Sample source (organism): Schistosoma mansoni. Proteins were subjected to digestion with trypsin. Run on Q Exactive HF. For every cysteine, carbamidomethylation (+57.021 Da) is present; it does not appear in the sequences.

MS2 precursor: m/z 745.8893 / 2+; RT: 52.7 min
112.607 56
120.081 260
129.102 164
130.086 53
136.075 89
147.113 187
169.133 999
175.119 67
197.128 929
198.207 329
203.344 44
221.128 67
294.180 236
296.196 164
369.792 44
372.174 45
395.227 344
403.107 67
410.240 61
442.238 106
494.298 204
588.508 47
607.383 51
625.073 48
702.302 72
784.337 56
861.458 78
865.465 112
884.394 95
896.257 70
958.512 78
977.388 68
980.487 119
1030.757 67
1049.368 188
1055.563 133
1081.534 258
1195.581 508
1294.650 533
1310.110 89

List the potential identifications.
PVVNTDEEIVTFK
Assignment confidence: 99%

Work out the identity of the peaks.
a2 at 169.133, b2 at 197.128, y11 at 1294.650, y10 at 1195.581, y3 at 395.227, Imm-F at 120.081, y9 at 1081.534, y2 at 294.180, y4 at 494.298, y1 at 147.113, y1-H2O at 129.102, b3 at 296.196, y8 at 980.487, y7 at 865.465, b8 at 884.394, b4 at 410.240, y1-NH3 at 130.086, y5 at 607.383, EEI internal at 372.174

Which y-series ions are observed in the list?
y1, y2, y3, y4, y5, y7, y8, y9, y10 and y11.

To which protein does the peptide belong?
Hemicentin-1 (A0A5K4FDL1), residues 653 to 665.